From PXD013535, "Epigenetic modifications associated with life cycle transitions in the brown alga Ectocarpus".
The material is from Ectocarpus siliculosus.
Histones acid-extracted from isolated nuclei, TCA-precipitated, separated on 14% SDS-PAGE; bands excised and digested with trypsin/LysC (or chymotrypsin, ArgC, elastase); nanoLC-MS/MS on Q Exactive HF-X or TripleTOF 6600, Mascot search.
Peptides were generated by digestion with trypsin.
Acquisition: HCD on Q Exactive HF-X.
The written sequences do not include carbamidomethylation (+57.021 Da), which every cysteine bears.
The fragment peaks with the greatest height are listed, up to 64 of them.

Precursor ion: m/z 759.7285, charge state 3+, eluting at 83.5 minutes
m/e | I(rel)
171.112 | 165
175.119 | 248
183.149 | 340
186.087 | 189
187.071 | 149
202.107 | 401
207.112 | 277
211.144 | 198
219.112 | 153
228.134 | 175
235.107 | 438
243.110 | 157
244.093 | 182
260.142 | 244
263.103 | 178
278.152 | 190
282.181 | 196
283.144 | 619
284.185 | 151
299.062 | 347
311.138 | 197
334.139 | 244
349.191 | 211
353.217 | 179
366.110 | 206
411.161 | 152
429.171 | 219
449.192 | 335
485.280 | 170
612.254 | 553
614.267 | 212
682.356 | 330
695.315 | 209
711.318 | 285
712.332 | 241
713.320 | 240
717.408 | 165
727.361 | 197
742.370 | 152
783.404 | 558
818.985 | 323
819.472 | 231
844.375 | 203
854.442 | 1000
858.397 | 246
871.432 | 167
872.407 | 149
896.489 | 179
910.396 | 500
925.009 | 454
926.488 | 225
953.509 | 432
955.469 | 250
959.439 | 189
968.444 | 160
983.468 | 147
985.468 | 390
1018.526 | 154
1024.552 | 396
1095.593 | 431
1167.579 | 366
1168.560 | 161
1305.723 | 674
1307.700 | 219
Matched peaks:
186.087 b3
228.134 int. GGL
243.110 b4
244.093 int. GGE
260.142 y2-18
278.152 y2
282.181 int. PLA
349.191 y3
353.217 int. PLAA
411.161 b6-18
429.171 b6
682.356 y6
695.315 b10-18
713.320 b10
717.408 y14^2
783.404 y7
844.375 b11
854.442 y8
896.489 y18^2
925.009 y19^2
953.509 y9
1024.552 y10
1095.593 y11
1305.723 y13
Best hit: AGGGGEGGGLMKPLAAVATSFVAMK
Confidence in the match: very strong
Mods: none | Molecular formula: C99H165N27O30S2 | Calculated mass: 2276.1657 Da | Protein's organism: Ectocarpus siliculosus | Neutral mass: 2276.164 Da | Order not shown by the fragments: A1-G3, G5-E6, G8-L10, P13-L14, S20-V22, M24-K25